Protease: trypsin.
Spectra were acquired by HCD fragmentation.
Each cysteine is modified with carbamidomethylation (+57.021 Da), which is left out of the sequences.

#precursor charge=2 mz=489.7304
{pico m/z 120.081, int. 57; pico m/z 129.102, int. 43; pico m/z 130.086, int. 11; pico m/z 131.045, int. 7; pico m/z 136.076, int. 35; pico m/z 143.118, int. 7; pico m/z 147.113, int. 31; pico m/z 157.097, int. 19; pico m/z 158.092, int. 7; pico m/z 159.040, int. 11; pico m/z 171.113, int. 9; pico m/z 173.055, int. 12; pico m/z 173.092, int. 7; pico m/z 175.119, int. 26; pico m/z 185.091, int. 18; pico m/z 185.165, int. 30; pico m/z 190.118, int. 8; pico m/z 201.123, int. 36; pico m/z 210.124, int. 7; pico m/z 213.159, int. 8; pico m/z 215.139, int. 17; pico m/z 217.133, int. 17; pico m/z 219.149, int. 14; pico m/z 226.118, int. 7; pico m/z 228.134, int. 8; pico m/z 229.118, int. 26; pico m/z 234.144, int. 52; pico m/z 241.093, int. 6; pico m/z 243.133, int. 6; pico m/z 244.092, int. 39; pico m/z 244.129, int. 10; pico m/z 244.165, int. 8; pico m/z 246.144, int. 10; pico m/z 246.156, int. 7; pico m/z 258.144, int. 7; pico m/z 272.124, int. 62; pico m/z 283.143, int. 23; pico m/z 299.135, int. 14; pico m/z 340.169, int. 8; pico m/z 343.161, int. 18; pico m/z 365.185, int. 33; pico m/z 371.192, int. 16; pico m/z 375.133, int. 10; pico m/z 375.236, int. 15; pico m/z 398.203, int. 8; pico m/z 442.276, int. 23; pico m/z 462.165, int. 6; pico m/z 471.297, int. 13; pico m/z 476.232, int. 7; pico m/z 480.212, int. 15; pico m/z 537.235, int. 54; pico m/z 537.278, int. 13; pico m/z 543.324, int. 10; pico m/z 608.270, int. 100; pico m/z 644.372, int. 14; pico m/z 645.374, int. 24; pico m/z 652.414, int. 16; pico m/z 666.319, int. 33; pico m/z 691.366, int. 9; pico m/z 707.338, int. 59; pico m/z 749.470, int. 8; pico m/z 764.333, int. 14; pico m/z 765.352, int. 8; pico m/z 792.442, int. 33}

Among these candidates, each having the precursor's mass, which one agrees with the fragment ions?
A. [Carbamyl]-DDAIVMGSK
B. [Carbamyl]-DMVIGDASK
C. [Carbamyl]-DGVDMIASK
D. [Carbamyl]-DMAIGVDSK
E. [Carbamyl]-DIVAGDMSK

Option: E; peptide: [Carbamyl]-DIVAGDMSK. Matched b and y ions by option: 3 for A, 3 for B, 3 for C, 3 for D and 10 for E.

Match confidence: secure, 99%
Matched peaks:
147.113	y1+ +K
234.144	y2+ +S
365.185	y3+ +M
480.212	y4+ +D
537.235	y5+ +G
608.270	y6+ +A
707.338	y7+ +V
159.040	b1+ +[Carbamyl]-D
272.124	b2+ +I
371.192	b3+ +V
129.102	y1-H2O+
130.086	y1-NH3+
131.045	a1+
244.129	a2+
228.134	VAG internal
244.092	AGD internal
343.161	VAGD internal
375.133	AGDM internal